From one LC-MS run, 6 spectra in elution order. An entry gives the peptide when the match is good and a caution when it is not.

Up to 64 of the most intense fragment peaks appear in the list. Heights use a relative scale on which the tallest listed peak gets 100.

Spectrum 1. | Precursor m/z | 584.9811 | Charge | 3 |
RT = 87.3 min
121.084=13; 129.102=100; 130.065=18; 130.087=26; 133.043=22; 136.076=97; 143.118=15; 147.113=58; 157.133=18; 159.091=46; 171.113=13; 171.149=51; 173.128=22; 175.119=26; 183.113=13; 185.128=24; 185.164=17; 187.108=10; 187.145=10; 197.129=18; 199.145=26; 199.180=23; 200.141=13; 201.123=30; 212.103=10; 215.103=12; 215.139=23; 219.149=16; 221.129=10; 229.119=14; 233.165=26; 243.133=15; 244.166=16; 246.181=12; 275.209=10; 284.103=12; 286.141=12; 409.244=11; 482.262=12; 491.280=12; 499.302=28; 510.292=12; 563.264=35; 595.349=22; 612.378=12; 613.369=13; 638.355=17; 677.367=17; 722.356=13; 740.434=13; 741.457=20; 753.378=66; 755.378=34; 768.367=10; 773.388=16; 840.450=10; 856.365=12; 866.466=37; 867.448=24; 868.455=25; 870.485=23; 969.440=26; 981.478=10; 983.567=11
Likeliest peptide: ELKEIC[+57.0215]LLDQTYVK picked at isotope +1
P(correct): 0.99
Ions assigned: y1 (147.11) | y2 (246.18) | y3 (409.24) | y4 (510.29) | y5 (638.36) | y6 (753.38) | y7 (866.47) | b2 (243.13) | b6 (773.39) | y1-H2O (129.10) | y1-NH3 (130.09) | b4-H2O (482.26) | b5-H2O (595.35) | b6-H2O (755.38) | b7-H2O (868.46) | b8-H2O^2 (491.28) | a2 (215.14) | Imm-C(cam) (133.04) | Imm-Y (136.08)

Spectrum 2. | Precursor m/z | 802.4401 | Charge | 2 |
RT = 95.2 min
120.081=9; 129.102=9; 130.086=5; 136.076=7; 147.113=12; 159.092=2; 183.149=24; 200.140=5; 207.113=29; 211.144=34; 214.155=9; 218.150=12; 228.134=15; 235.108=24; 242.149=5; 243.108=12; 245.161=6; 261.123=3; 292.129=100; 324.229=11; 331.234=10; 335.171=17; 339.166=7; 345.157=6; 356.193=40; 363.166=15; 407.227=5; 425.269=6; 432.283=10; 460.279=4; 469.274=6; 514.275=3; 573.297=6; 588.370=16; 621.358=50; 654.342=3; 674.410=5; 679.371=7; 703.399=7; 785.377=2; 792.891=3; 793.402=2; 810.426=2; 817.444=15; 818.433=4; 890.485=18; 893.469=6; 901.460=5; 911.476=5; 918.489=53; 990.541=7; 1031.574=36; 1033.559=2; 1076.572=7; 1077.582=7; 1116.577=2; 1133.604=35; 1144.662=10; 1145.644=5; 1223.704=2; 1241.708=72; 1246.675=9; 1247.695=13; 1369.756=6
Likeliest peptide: no confident match

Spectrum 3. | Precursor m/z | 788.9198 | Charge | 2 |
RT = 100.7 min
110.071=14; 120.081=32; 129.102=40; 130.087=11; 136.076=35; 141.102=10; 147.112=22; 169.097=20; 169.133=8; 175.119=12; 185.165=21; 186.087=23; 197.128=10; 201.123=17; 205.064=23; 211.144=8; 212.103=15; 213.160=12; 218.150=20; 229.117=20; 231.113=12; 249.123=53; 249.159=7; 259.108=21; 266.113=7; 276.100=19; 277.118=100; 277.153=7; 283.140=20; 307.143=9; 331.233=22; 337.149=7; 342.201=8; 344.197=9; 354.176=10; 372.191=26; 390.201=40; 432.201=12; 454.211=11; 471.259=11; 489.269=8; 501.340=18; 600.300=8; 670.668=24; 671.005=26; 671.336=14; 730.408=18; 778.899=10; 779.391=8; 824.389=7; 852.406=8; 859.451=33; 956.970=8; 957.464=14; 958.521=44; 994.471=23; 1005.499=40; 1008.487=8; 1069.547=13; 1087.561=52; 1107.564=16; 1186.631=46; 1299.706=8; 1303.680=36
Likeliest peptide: EFIVEVENDGIIAK picked at isotope +1
P(correct): 0.99
Ions assigned: y1 (147.11) | y2 (218.15) | y3 (331.23) | y5 (501.34) | y7 (730.41) | y8 (859.45) | y9 (958.52) | y10 (1087.56) | y11 (1186.63) | y12 (1299.71) | b2 (277.12) | b3 (390.20) | b4 (489.27) | y1-H2O (129.10) | y1-NH3 (130.09) | y2-NH3 (201.12) | y10-H2O (1069.55) | b2-H2O (259.11) | b3-H2O (372.19) | b4-H2O (471.26) | b5-H2O (600.30) | a2 (249.12) | IV-CO internal (185.17) | IV internal (213.16) | VE internal (229.12) | IVE internal (342.20) | Imm-F (120.08)

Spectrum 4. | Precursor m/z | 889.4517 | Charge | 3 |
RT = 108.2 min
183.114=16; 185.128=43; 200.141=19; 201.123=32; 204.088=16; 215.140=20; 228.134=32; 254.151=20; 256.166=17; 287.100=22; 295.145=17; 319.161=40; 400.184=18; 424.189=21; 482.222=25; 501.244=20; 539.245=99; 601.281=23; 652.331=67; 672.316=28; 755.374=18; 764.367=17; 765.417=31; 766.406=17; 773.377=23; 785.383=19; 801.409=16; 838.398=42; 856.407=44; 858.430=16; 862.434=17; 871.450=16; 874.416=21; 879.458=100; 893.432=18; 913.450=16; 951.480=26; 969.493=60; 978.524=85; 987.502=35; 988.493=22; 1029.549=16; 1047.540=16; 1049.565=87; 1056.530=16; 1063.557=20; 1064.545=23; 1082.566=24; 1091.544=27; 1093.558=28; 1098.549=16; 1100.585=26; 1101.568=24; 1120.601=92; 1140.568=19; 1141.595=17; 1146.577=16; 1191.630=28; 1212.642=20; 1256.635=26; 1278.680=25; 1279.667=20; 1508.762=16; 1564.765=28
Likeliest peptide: ALAETDATTIIGGGDSAAAVNILGYGDK picked at isotope +2
P(correct): 0.70
Could also be: ALADTEATTIIGGGDSAAAVNILGYGDK picked at isotope +2 (0.30)
The evidence is split between these peptides.
Ions assigned (first sequence): y3 (319.16) | y4 (482.22) | y5 (539.25) | y6 (652.33) | y7 (765.42) | y8 (879.46) | y9 (978.52) | y10 (1049.57) | y11 (1120.60) | y12 (1191.63) | y13 (1278.68) | y17 (1564.77) | y24^2 (1140.57) | b2 (185.13) | b3 (256.17) | b6 (601.28) | b7 (672.32) | b8 (773.38) | b9 (874.42) | b10 (987.50) | b11 (1100.59) | y8-NH3 (862.43) | y21-NH3^2 (988.49) | b9-H2O (856.41) | b10-H2O (969.49) | b11-H2O (1082.57) | NI-CO internal (200.14) | TI internal (215.14) | NI internal (228.13) | GGGD internal (287.10)

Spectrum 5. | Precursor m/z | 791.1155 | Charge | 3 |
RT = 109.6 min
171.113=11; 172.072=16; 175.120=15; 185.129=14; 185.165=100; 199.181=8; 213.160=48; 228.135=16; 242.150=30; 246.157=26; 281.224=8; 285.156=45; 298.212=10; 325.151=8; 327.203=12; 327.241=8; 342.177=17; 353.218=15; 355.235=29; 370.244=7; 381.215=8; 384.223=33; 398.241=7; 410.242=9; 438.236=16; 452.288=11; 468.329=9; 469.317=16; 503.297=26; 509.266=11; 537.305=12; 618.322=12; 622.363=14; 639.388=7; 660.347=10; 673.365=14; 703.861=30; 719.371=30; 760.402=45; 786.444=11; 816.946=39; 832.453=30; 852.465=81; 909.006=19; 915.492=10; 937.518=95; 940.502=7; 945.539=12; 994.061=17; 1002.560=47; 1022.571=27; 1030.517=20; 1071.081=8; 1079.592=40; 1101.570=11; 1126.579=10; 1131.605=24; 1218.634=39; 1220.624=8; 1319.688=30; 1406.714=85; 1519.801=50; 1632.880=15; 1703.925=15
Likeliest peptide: VLNGLGIAIISTSEGLLTDKEAR picked at isotope +1
P(correct): 0.99
Ions assigned: y1 (175.12) | y2 (246.16) | y4 (503.30) | y5 (618.32) | y6 (719.37) | y7 (832.45) | y8 (945.54) | y9 (1002.56) | y10 (1131.61) | y11 (1218.63) | y12 (1319.69) | y12^2 (660.35) | y13 (1406.71) | y13^2 (703.86) | y14 (1519.80) | y14^2 (760.40) | y15 (1632.88) | y15^2 (816.95) | y16 (1703.93) | y16^2 (852.47) | y17^2 (909.01) | y18^2 (937.52) | y19^2 (994.06) | y20^2 (1022.57) | y21^2 (1079.59) | b2 (213.16) | b3 (327.20) | b4 (384.22) | y21-NH3^2 (1071.08) | b6-NH3 (537.31) | a2 (185.17) | GL internal (171.11) | NG internal (172.07) | IA internal (185.13) | LN internal (228.14) | GIA internal (242.15) | LNG internal (285.16) | IAI internal (298.21) | NGLG internal (342.18) | LGIA internal (355.24) | LNGL internal (398.24)

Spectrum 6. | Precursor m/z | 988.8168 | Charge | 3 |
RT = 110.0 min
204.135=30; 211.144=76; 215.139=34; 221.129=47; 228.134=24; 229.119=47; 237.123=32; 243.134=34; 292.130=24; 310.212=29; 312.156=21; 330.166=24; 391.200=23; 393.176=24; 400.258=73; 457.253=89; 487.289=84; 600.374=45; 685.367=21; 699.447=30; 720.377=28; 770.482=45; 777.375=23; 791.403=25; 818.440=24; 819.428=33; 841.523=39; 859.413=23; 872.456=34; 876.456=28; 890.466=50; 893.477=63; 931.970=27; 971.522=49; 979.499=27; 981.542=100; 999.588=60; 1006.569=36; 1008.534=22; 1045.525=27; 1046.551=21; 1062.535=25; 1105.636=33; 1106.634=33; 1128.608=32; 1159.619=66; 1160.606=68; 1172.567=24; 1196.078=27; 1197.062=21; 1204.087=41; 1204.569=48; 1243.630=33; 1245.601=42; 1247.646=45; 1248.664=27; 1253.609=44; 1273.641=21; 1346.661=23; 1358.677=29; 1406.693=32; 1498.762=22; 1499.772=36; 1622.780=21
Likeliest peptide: EVYFDEVKDFAEC[+57.0215]GLC[+57.0215]GTAAVISPVGK picked at isotope +3
P(correct): 0.90
Ions assigned: y2 (204.14) | y4 (400.26) | y5 (487.29) | y6 (600.37) | y7 (699.45) | y8 (770.48) | y9 (841.52) | y11 (999.59) | y12 (1159.62) | b2 (229.12) | KDF internal (391.20)

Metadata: Peptides were generated by digestion with trypsin.